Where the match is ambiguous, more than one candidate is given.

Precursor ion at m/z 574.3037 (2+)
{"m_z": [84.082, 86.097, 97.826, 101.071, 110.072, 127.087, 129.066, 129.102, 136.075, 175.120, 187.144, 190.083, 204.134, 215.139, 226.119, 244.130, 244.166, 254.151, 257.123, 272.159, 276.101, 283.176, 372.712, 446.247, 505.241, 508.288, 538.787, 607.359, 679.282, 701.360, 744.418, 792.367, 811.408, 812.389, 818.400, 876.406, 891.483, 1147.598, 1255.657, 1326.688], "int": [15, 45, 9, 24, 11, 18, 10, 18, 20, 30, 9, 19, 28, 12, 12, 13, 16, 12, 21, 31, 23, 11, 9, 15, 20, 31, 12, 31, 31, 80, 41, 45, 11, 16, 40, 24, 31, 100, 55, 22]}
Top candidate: AGQFHVYAVR - 99%
Elemental formula: C53H78N16O13
Calculated mass: 1146.5934 Da
Mass error: -0.5 ppm
Explained intensity: 38%
Cleavages seen: 7 of 9
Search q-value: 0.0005
Order not fixed by the main ion series: Y7-V9
Fragment ions: 101.07: a2; 110.07: imm(H); 129.07: b2; 136.08: imm(Y); 175.12: y1; 257.12: b3; 372.71: y6++; 446.25: y7++; 508.29: y4; 538.79: y9++; 607.36: y5; 744.42: y6; 891.48: y7; 1147.60: parent

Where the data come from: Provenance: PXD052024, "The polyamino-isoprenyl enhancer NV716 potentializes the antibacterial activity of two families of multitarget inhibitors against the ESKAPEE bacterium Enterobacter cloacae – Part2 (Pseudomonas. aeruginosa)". Source species: Pseudomonas aeruginosa BWHPSA046. Sample details: strain: PAO1; material: total cell lysate; extract: streptavidin enrichment of desthiobiotin-clicked proteins. Proteins were cut into peptides with trypsin. Measured on Q Exactive Plus. The peak lists were processed by MaxQuant, which moves fragments of known charge to their 1+ m/z.